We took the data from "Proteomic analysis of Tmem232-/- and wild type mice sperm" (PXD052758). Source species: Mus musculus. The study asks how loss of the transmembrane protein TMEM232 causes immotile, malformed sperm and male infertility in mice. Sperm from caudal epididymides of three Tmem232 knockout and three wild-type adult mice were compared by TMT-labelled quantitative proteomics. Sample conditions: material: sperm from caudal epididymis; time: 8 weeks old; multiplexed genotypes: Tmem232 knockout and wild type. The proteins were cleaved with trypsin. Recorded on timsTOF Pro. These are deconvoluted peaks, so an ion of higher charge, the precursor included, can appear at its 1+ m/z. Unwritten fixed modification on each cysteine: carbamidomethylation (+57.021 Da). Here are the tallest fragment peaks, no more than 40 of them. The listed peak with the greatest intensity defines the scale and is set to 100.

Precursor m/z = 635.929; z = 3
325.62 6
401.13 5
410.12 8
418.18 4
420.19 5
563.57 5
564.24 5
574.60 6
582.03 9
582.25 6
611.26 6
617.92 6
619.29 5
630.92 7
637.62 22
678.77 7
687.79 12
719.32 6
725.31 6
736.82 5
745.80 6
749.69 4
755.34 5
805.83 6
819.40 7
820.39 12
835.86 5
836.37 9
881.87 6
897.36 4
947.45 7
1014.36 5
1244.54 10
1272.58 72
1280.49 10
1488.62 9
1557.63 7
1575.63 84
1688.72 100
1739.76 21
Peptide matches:
1. GCLSDEHCQSSTYFSK - probable
Molecular formula: C78H116N22O30S2 | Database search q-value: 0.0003 | Residues the ladder does not order: G1-C2, D5-E6, H7-C8, S10-K16
Assignments:
325.62 6 ?
401.13 5 ?
410.12 8 ?
418.18 4 b4
420.19 5 ?
563.57 5 ?
564.24 5 ?
574.60 6 ?
582.03 9 ?
582.25 6 ?
611.26 6 ?
617.92 6 ?
619.29 5 ?
630.92 7 ?
637.62 22 ?
678.77 7 y11-NH3²⁺
687.79 12 ?
719.32 6 ?
725.31 6 ?
736.82 5 ?
745.80 6 ?
749.69 4 ?
755.34 5 ?
805.83 6 ?
819.40 7 y7
820.39 12 ?
835.86 5 y14-H2O²⁺
836.37 9 ?
881.87 6 ?
897.36 4 ?
947.45 7 y8
1014.36 5 ?
1244.54 10 y10
1272.58 72 ?
1280.49 10 ?
1488.62 9 y12
1557.63 7 y13-H2O
1575.63 84 y13
1688.72 100 y14
1739.76 21 ?